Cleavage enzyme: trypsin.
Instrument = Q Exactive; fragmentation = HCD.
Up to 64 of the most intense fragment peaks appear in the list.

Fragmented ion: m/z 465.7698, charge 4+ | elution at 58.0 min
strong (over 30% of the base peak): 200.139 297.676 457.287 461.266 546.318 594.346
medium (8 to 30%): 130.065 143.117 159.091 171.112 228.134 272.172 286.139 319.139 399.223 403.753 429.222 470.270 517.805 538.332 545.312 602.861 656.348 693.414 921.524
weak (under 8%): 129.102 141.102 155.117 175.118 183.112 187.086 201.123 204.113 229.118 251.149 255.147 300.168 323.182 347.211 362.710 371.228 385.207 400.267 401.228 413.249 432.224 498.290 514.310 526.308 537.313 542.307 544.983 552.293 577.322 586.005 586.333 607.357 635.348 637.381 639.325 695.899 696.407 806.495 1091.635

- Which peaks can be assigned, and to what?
  y1 +R 175.12
y2 +P 272.17
y3 +K 400.27
y4 +G 457.29
y5 +H 594.35
y5(2+) 297.68
y6 +V 693.41
y6(2+) 347.21
y7 +L 806.50
y7(2+) 403.75
y8 +D 921.52
y8(2+) 461.27
y9(2+) +L 517.81
y10 +G 1091.64
y10(2+) 546.32
y11(2+) +I 602.86
y12(2+) +W 695.90
y13(3+) +K[+114.0429] 544.98
b2 +NL 228.13
b3 +K[+114.0429] 470.27
b4 +W 656.35
y2-NH3 255.15
y5-NH3 577.32
y10-H2O(2+) 537.31
b4-NH3 639.33
a2 200.14
internal IG-CO 143.12
internal IG 171.11
internal LD-CO 201.12
internal LD 229.12
internal GLD 286.14
internal WI 300.17
internal HGK 323.18
internal IGLD 399.22
internal K[+114.0429]W-CO 401.23
internal K[+114.0429]W 429.22
internal LK[+114.0429]W 542.31
imm(W) 159.09
y12(2+) iso1 696.41

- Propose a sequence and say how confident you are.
  NLK[+114.0429]WIGLDLVHGKPR
P(correct): 99%
Lower-ranked matches: none